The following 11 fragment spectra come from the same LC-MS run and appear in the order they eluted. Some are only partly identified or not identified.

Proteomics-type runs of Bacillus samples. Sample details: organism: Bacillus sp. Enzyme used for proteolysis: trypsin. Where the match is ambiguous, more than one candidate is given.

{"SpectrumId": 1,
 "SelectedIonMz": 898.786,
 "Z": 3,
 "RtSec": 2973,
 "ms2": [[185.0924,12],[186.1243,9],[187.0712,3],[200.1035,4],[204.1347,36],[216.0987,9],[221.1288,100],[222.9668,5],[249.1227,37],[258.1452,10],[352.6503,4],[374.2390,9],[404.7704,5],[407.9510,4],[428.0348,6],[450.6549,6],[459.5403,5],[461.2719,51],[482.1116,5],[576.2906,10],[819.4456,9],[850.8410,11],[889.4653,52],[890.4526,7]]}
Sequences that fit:
#1 TFTTNGKTYHYYSLKALEDSGIGK, 90%
Stretches of unproven order: T1-F2, T3-K15, A16-E18, G21-I22, G23-K24
Marked peaks: y2 204.1347, y4 374.2390, y5 461.2719, y6 576.2906, y9 889.4653, b2 249.1227, y2-H2O 186.1243, a2 221.1288, internal TN 216.0987, internal SGI 258.1452

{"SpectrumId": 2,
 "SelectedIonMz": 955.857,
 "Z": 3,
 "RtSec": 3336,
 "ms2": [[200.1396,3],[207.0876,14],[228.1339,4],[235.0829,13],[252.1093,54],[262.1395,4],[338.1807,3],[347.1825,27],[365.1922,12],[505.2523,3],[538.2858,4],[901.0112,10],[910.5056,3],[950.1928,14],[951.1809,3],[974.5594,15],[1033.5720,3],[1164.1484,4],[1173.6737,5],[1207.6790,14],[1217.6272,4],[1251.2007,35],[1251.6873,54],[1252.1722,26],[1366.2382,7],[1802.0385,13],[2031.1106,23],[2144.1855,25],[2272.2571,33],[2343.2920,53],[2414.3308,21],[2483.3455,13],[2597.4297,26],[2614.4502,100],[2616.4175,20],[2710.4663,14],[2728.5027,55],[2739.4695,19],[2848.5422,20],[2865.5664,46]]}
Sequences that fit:
#1 HNLSAAQLTEKVLSRNEGILTSTGAVR, 90%
Stretches of unproven order: T9-E10, K11-R15, N16-E17, G18-R27
Marked peaks: y10 974.5594, y12 1217.6272, y17^2 901.0112, y19 2031.1106, y20 2144.1855, y21 2272.2571, y22 2343.2920, y23 2414.3308, y23^2 1207.6790, y24^2 1251.2007, y25 2614.4502, y26 2728.5027, b2 252.1093, b3 365.1922, b5^2 262.1395, y24-H2O 2483.3455, y25-NH3 2597.4297, y26-H2O 2710.4663, b2-NH3 235.0829, b3-H2O 347.1825, b5-H2O 505.2523, b24-H2O^2 1252.1722, precursor-NH3^3 950.1928, internal NL-CO 200.1396, internal NL 228.1339

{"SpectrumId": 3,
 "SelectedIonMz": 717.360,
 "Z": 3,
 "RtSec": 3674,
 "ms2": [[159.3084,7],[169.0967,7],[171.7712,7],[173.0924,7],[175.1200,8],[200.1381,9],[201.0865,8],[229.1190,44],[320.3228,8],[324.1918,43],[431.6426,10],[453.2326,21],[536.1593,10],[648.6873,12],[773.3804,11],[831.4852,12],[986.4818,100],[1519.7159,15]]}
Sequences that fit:
#1 [Gln->pyro-Glu]-QIVEAVGGAENIAAATHC[Carbamidomethyl]VTR, 90%
Stretches of unproven order: Q1-V3, A5-I12, T16-T20
Marked peaks: y1 175.1200, y6 773.3804, y9 986.4818, b3 324.1918, b4 453.2326, internal AT 173.0924, internal EA 201.0865, internal VE 229.1190

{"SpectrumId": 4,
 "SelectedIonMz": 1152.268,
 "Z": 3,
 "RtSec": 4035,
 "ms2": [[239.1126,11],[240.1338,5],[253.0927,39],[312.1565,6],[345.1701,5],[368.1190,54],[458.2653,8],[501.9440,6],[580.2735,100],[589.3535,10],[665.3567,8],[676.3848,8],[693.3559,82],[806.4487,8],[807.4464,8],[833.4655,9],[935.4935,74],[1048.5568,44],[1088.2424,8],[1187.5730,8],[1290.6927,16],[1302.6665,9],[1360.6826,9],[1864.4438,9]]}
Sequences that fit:
#1 LVDHDIIEILETKHTVEQNM[Oxidation]YQLSKELSI, 90%
Stretches of unproven order: L1-D5, L10-E11, T12-L23, K25-I29
Marked peaks: y5 589.3535, y6 676.3848, b5 580.2735, b6 693.3559, b7 806.4487, b8 935.4935, b9 1048.5568, b11 1290.6927, a6 665.3567, internal HT 239.1126, internal DH 253.0927, internal DHD 368.1190, b7 M+1 807.4464

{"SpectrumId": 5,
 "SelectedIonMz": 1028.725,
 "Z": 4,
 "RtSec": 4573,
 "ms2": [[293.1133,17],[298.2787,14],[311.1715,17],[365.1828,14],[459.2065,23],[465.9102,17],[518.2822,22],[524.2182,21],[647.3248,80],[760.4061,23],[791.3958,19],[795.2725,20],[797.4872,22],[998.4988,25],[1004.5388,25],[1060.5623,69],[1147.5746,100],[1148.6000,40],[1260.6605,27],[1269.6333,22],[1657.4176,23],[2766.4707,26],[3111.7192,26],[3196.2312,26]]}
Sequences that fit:
#1 TMQYLYANGDQHVFMDTSSYEQLELSATQIEEELK, 60%
Marked peaks: y4 518.2822, y5 647.3248, y6 760.4061, y9 1060.5623, y10 1147.5746, y11 1260.6605, b4 524.2182, internal YE 293.1133

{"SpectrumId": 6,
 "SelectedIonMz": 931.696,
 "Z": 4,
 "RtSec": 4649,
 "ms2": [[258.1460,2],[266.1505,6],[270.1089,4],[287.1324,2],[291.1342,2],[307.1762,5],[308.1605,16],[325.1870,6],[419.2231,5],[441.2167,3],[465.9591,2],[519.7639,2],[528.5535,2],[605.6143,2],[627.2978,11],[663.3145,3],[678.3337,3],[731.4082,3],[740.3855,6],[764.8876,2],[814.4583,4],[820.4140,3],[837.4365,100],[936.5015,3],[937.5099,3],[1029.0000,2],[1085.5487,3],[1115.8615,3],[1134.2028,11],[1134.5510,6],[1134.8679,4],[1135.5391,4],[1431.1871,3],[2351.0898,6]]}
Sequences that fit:
#1 NPIGSENMTGMARVIRGYMMTAYENVPLWHER, 60%
Marked peaks: y3 441.2167, y4 627.2978, y5 740.3855, y6 837.4365, y6^2 419.2231, y7 936.5015, b3 325.1870, y2-NH3 287.1324, y6-NH3 820.4140, y10-NH3^2 663.3145, b3-H2O 307.1762, b3-NH3 308.1605, internal IGS 258.1460

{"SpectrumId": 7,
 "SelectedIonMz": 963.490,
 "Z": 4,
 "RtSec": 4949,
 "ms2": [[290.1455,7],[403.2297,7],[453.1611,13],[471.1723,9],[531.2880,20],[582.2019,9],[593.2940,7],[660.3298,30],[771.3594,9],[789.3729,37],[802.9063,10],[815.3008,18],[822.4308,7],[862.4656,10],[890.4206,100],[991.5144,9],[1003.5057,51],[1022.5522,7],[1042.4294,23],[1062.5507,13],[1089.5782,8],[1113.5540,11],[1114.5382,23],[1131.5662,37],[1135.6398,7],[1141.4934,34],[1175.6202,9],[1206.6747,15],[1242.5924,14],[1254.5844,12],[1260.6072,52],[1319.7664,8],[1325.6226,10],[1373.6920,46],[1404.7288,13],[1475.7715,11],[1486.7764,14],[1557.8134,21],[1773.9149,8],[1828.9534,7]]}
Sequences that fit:
#1 QEETETDLNVLAKTYTEKTVAILEQLTEEQLDR, 90%
Stretches of unproven order: Q1-V20, D32-R33
Marked peaks: y2 290.1455, y3 403.2297, y4 531.2880, y5 660.3298, y6 789.3729, y7 890.4206, y8 1003.5057, y9 1131.5662, y10 1260.6072, y11 1373.6920, y12 1486.7764, y13 1557.8134, y6-H2O 771.3594, y9-H2O 1113.5540, y9-NH3 1114.5382, y10-H2O 1242.5924, b4-NH3 471.1723, b7-H2O 815.3008, b9-H2O 1042.4294, b10-H2O 1141.4934, b11-H2O 1254.5844, b12-H2O 1325.6226

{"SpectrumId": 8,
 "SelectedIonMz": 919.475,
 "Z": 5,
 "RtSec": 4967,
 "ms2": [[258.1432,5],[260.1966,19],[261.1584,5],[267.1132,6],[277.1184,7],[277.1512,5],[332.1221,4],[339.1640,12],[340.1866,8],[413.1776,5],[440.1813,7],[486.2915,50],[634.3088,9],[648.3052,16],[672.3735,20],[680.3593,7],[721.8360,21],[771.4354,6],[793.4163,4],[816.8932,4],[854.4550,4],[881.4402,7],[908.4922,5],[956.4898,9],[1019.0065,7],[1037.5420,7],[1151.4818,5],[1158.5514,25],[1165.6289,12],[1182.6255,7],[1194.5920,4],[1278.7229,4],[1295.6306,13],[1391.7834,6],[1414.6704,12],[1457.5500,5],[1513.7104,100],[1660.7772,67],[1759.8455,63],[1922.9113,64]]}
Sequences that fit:
#1 KPSGQMLVDSDHFAFVYILELADSFEYVIIKEHVWPELK, 90%
Stretches of unproven order: K1-D9, S10-D11, I18-V28, P36-E37, L38-K39
Marked peaks: y2 260.1966, y4 486.2915, y5 672.3735, y6 771.4354, y7 908.4922, y8 1037.5420, y9 1165.6289, y10 1278.7229, y11 1391.7834, b9 956.4898, b11 1158.5514, b12 1295.6306, b12^2 648.3052, b13^2 721.8360, b14 1513.7104, b15 1660.7772, b16 1759.8455, b17 1922.9113, internal KE 258.1432, internal FE 277.1184, internal PEL 340.1866, internal FEY 440.1813

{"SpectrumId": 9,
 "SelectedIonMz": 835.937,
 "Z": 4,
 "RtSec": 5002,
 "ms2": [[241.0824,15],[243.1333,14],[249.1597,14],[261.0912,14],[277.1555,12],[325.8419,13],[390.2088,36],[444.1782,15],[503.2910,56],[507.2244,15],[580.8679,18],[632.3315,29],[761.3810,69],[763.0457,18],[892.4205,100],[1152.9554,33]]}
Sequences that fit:
#1 TILEKAVTYIEENEEAIIYLIMEELGGTR, 30%
#2 TILEKAVTYIEENEEAIIYLIMEEIGGTR, 30%
These differ only by I and L, which have the same mass.
Marked peaks for the first candidate: y4 390.2088, y5 503.2910, y6 632.3315, y7 761.3810, y8 892.4205, internal LE 243.1333, internal YI-CO 249.1597, internal ME 261.0912, internal YI 277.1555

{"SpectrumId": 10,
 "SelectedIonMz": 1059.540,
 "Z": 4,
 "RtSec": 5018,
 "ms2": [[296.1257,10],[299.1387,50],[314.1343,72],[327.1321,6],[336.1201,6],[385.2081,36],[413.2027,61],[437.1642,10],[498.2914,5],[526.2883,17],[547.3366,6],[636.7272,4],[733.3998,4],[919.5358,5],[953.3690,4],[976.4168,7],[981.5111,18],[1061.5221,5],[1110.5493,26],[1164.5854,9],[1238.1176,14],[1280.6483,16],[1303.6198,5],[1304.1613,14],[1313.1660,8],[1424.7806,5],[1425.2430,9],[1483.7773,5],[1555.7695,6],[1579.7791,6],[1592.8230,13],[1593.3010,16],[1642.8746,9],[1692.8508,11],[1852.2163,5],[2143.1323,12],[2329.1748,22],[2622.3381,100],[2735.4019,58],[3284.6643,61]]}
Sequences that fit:
#1 YYPTDVLVTGYDIIFFWVSRMIFQGIEFTGERPFK, 90%
Stretches of unproven order: P3-V8, T9-D12, W17-I22, F23-Q24, G25-I26, F28-T29, G30-E31, R32-K35
Marked peaks: y4 547.3366, y6 733.3998, y8 981.5111, y9 1110.5493, y11 1280.6483, y13 1555.7695, y19^2 1164.5854, y20^2 1238.1176, y21 2622.3381, y22 2735.4019, y23^2 1424.7806, y27 3284.6643, b2 327.1321, b28-NH3^2 1692.8508, a2 299.1387, internal PTD 314.1343, internal GYD 336.1201, internal PTDV 413.2027, internal TGYD 437.1642, internal PTDVL 526.2883

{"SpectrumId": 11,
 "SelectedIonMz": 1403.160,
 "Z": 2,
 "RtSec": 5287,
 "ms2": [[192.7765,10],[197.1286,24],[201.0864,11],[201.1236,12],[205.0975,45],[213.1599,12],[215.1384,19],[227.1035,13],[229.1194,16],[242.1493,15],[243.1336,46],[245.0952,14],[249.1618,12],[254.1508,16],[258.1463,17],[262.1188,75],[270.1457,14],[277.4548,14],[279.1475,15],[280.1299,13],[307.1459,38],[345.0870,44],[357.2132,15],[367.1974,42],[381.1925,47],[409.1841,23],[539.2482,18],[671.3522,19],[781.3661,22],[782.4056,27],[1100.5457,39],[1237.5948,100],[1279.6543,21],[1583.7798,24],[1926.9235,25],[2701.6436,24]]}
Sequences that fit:
#1 GFGFIEVEGGDDVFVHFTAIEGDGYK, 90%
Stretches of unproven order: G1-F2, I5-E8, G9-V15, F17-A19, I20-E21, G22-D23, G24-K26
Marked peaks: y3 367.1974, y5 539.2482, y7 781.3661, y10 1100.5457, y11 1237.5948, y18 1926.9235, b2 205.0975, b3 262.1188, b4 409.1841, a4 381.1925, internal EV-CO 201.1236, internal IE-CO 215.1384, internal EV 229.1194, internal IE 243.1336